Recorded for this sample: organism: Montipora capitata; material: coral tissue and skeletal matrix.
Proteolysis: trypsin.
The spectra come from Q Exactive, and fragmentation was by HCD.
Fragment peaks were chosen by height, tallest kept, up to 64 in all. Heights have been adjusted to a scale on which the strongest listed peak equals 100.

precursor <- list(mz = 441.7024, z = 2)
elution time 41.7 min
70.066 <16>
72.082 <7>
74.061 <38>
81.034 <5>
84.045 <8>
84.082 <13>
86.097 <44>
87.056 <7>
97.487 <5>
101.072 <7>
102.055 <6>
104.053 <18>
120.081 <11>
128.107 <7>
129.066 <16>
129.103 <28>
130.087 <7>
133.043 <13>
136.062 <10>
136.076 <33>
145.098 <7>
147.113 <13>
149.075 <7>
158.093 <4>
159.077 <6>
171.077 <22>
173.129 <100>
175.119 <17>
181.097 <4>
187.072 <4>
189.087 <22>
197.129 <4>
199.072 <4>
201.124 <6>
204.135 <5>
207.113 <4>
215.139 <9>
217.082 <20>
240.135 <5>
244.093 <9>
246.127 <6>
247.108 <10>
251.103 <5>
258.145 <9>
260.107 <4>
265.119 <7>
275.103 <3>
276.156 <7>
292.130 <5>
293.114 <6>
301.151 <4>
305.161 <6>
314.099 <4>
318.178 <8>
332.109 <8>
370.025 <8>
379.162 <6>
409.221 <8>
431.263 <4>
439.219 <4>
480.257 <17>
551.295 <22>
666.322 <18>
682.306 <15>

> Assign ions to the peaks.
175.12 = y(1), 409.22 = y(3), 480.26 = y(4), 551.30 = y(5), 666.32 = y(6), 217.08 = b(2), 332.11 = b(3), 158.09 = y(1)-NH3, 305.16 = y(2)-NH3, 199.07 = b(2)-H2O, 314.10 = b(3)-H2O, 74.06 = a(1), 189.09 = a(2), 120.08 = immonium F

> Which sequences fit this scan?
1) TDDAASFR [high, 99%]